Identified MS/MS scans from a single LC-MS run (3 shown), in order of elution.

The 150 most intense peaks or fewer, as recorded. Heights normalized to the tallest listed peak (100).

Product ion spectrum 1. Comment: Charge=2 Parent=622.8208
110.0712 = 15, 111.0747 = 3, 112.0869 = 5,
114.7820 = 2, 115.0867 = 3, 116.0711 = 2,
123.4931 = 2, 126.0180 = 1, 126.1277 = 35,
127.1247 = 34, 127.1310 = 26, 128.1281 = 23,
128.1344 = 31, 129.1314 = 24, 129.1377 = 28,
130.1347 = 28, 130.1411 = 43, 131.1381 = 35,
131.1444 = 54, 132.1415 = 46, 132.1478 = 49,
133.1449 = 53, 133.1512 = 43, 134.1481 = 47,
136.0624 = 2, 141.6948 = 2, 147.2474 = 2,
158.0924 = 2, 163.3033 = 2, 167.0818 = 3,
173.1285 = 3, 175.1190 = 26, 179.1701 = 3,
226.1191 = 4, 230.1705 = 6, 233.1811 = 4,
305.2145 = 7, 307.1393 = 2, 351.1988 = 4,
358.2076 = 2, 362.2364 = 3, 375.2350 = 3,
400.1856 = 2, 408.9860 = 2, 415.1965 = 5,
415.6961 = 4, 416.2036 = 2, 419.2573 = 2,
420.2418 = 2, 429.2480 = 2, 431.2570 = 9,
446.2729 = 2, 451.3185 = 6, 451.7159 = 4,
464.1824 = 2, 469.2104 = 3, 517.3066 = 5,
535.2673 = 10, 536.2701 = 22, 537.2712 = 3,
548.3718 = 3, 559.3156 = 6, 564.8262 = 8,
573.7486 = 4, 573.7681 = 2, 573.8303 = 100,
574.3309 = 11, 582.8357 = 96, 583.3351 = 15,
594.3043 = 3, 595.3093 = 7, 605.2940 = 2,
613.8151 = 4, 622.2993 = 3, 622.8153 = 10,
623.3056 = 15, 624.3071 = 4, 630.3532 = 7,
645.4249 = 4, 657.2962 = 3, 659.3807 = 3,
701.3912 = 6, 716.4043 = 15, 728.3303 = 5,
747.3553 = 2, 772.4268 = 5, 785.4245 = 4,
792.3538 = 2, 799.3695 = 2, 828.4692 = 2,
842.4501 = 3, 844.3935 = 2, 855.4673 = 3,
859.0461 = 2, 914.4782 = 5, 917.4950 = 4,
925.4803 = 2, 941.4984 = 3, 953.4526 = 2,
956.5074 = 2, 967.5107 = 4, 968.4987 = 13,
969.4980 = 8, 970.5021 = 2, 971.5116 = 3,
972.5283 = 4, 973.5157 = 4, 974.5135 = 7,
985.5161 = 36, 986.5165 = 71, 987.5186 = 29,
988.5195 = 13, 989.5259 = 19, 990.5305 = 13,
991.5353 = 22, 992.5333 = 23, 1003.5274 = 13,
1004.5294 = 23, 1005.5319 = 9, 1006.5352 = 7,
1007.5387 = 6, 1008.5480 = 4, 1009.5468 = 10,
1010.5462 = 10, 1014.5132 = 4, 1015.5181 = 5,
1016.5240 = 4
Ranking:
  [TMTpro]-GS[Phospho]GAAAATVR: 99%
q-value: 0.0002
Annotation: 175.1190: y1, 375.2350: y3, 446.2729: y4, 517.3066: y5, 659.3807: y7, 716.4043: y8, 362.2364: b1, 657.2962: b4, 728.3303: b5, 799.3695: b6, 158.0924: y1-NH3, 358.2076: y3-NH3, 429.2480: y4-NH3, 785.4245: y9-H3PO4, 431.2570: b2-H3PO4, 559.3156: b4-H3PO4, 630.3532: b5-H3PO4, 701.3912: b6-H3PO4, 772.4268: b7-H3PO4, 573.8303: precursor-H3PO4++, 613.8151: precursor-H2O++, 622.8153: precursor++, 112.0869: R-NH3 immonium, 305.2145: cleaved tag, 126.1277: reporter, 127.1247: reporter, 127.1310: reporter, 128.1281: reporter, 128.1344: reporter, 129.1314: reporter, 129.1377: reporter, 130.1347: reporter, 130.1411: reporter, 131.1381: reporter, 131.1444: reporter, 132.1415: reporter, 132.1478: reporter, 133.1449: reporter, 133.1512: reporter, 134.1481: reporter, 574.3309: precursor-H3PO4++ isotope

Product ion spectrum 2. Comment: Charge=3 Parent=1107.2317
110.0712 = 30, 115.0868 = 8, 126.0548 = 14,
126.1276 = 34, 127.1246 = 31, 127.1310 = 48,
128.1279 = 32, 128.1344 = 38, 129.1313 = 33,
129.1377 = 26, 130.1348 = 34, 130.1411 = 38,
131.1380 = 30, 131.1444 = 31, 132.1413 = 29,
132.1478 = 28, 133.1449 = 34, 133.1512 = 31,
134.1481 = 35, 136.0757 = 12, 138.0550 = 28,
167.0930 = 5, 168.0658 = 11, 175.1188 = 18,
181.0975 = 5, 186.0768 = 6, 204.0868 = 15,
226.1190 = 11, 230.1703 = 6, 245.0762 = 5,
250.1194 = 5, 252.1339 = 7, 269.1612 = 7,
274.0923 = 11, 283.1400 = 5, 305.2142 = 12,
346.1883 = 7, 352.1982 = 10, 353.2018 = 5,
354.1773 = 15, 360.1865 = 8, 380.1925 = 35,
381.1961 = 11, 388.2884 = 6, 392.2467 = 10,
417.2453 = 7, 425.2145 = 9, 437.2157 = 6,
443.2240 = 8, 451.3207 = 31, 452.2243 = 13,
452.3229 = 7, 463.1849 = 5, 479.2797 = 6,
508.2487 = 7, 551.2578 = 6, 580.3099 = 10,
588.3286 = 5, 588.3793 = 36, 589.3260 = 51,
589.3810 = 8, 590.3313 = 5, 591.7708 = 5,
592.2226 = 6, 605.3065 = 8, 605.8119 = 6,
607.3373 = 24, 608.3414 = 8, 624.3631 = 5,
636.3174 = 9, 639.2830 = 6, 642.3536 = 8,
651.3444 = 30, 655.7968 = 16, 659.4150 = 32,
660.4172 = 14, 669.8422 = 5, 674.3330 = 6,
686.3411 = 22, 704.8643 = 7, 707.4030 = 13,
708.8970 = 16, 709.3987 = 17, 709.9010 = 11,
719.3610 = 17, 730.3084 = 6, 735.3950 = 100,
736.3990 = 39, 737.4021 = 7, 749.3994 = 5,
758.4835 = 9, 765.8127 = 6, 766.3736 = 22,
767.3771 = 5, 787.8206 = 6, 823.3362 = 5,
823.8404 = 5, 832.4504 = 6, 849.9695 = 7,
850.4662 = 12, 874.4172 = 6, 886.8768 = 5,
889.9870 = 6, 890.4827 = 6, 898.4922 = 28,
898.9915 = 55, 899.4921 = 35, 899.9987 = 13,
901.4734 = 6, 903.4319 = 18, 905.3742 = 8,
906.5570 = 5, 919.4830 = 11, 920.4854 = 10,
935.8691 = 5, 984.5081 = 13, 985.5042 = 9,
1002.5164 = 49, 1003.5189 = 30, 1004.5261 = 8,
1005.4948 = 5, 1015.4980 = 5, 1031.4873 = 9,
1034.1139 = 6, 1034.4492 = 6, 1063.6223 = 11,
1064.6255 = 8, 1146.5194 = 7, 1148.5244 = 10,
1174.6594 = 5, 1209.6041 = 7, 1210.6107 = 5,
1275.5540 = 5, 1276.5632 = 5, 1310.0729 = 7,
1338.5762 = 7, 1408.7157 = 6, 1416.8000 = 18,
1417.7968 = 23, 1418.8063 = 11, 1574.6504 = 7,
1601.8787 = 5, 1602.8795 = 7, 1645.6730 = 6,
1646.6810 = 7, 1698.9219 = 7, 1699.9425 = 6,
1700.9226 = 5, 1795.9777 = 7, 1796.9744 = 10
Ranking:
  [TMTpro]-SSQQPST[Phospho]PQQAPPGQPQQGTFVAHK[TMTpro]: 95%
  [TMTpro]-SSQQPS[Phospho]TPQQAPPGQPQQGTFVAHK[TMTpro]: 5%
The doubt is over which residue is modified.
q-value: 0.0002
Annotation (best match): 451.3207: y1, 588.3793: y2, 659.4150: y3, 758.4835: y4, 1063.6223: y7, 1416.8000: y10, 708.8970: y10++, 1601.8787: y12, 1698.9219: y13, 849.9695: y13++, 1795.9777: y14, 898.4922: y14++, 392.2467: b1, 479.2797: b2, 607.3373: b3, 735.3950: b4, 832.4504: b5, 919.4830: b6, 1174.6594: y8-NH3, 889.9870: y14-NH3++, 589.3260: b3-H2O, 901.4734: b6-H2O, 1002.5164: b7-H3PO4, 707.4030: a4, 252.1339: PPG internal, 283.1400: PGQ internal, 354.1773: QQP internal, 380.1925: PPGQ internal, 425.2145: PQQA internal, 508.2487: PGQPQ internal, 605.3065: PPGQPQ internal, 110.0712: H immonium, 305.2142: cleaved tag, 126.1276: reporter, 127.1246: reporter, 127.1310: reporter, 128.1279: reporter, 128.1344: reporter, 129.1313: reporter, 129.1377: reporter, 130.1348: reporter, 130.1411: reporter, 131.1380: reporter, 131.1444: reporter, 132.1413: reporter, 132.1478: reporter, 133.1449: reporter, 133.1512: reporter, 134.1481: reporter, 381.1961: PPGQ internal isotope, 452.3229: y1 isotope, 589.3810: y2 isotope, 590.3313: b3-H2O isotope, 608.3414: b3 isotope, 660.4172: y3 isotope, 709.3987: y10++ isotope, 709.9010: y10++ 2nd isotope, 736.3990: b4 isotope, 737.4021: b4 2nd isotope, 850.4662: y13++ isotope, 890.4827: y14-NH3++ isotope, 898.9915: y14++ isotope, 899.4921: y14++ 2nd isotope, 899.9987: y14++ 3rd isotope, 920.4854: b6 isotope, 1003.5189: b7-H3PO4 isotope, 1004.5261: b7-H3PO4 2nd isotope, 1064.6255: y7 isotope, 1417.7968: y10 isotope, 1418.8063: y10 2nd isotope, 1602.8795: y12 isotope, 1796.9744: y14 isotope

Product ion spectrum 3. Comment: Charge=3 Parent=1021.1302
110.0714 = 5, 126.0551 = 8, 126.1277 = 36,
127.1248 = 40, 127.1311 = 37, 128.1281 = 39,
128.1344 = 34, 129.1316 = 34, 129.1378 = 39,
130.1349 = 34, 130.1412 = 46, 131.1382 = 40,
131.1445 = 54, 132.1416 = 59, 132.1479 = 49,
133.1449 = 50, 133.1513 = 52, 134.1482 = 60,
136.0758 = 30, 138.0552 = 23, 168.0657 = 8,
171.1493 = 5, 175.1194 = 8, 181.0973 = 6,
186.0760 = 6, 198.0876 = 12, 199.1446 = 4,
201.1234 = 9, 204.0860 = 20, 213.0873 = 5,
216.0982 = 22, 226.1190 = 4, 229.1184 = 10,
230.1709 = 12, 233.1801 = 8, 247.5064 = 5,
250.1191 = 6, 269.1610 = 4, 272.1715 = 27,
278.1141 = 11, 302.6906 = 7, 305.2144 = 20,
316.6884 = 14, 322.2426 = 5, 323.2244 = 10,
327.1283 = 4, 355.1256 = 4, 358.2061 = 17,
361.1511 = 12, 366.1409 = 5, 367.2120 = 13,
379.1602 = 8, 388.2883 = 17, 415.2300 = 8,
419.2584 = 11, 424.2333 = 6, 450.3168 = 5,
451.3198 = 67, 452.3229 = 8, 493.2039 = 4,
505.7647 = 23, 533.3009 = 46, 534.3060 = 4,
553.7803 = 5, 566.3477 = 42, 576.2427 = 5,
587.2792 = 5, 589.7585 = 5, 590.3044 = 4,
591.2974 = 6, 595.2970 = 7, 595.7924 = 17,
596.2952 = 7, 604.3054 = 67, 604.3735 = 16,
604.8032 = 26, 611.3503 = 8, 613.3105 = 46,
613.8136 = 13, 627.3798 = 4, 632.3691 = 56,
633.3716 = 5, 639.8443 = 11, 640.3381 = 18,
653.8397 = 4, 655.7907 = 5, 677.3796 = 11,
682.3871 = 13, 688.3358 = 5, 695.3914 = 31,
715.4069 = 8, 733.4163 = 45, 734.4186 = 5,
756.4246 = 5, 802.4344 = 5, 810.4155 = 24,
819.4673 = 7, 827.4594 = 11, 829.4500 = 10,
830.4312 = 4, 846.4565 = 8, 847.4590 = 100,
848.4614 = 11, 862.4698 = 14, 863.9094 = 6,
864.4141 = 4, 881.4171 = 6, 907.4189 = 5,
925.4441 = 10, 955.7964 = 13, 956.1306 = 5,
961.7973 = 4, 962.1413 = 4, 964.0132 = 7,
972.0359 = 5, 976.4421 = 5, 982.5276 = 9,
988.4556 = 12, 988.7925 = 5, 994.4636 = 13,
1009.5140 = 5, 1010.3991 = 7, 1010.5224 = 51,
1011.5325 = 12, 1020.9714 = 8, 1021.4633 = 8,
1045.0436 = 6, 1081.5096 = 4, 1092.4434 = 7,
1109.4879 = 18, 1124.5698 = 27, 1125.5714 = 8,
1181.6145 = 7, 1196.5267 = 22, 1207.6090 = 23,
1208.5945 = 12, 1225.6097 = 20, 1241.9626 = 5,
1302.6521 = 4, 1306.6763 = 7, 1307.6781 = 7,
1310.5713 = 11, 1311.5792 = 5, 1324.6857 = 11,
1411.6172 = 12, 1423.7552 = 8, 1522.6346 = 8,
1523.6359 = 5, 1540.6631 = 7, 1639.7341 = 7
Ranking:
  [TMTpro]-NNVTNYNTVVETNSDS[Phospho]DDEDK[TMTpro]: 99%
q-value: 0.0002
Annotation: 451.3198: y1, 566.3477: y2, 695.3914: y3, 810.4155: y4, 925.4441: y5, 1092.4434: y6, 419.2584: b1, 533.3009: b2, 632.3691: b3, 733.4163: b4, 847.4590: b5, 1010.5224: b6, 1124.5698: b7, 1225.6097: b8, 1324.6857: b9, 1423.7552: b10, 677.3796: y3-H2O, 994.4636: y6-H3PO4, 1109.4879: y7-H3PO4, 1196.5267: y8-H3PO4, 1310.5713: y9-H3PO4, 655.7907: y9-H3PO4++, 1411.6172: y10-H3PO4, 1540.6631: y11-H3PO4, 1639.7341: y12-H3PO4, 715.4069: b4-H2O, 829.4500: b5-H2O, 830.4312: b5-NH3, 1207.6090: b8-H2O, 1208.5945: b8-NH3, 1306.6763: b9-H2O, 604.3735: a3, 819.4673: a5, 982.5276: a6, 171.1493: VV-CO internal, 198.0876: TN-H2O internal, 199.1446: VV internal, 201.1234: VT internal, 216.0982: TN internal, 229.1184: VE internal, 250.1191: NY-CO internal, 278.1141: NY internal, 361.1511: TNY-H2O internal, 379.1602: TNY internal, 493.2039: TNYN internal, 136.0758: Y immonium, 305.2144: cleaved tag, 126.1277: reporter, 127.1248: reporter, 127.1311: reporter, 128.1281: reporter, 128.1344: reporter, 129.1316: reporter, 129.1378: reporter, 130.1349: reporter, 130.1412: reporter, 131.1382: reporter, 131.1445: reporter, 132.1416: reporter, 132.1479: reporter, 133.1449: reporter, 133.1513: reporter, 134.1482: reporter, 452.3229: y1 isotope, 534.3060: b2 isotope, 633.3716: b3 isotope, 734.4186: b4 isotope, 848.4614: b5 isotope, 1011.5325: b6 isotope, 1125.5714: b7 isotope, 1307.6781: b9-H2O isotope, 1311.5792: y9-H3PO4 isotope

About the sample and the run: The sample was taken from Homo sapiens. Sample details: strain: HEC-50B; material: cells; time: 12 days culture; extract: phosphopeptides (Fe-NTA enrichment); mixed conditions: wild type and MAPK14 knockout, 2D monolayer and 3D spheroid; fraction: 1. Digestion of the proteins employed trypsin. Data were collected with HCD fragmentation on Orbitrap Exploris 480.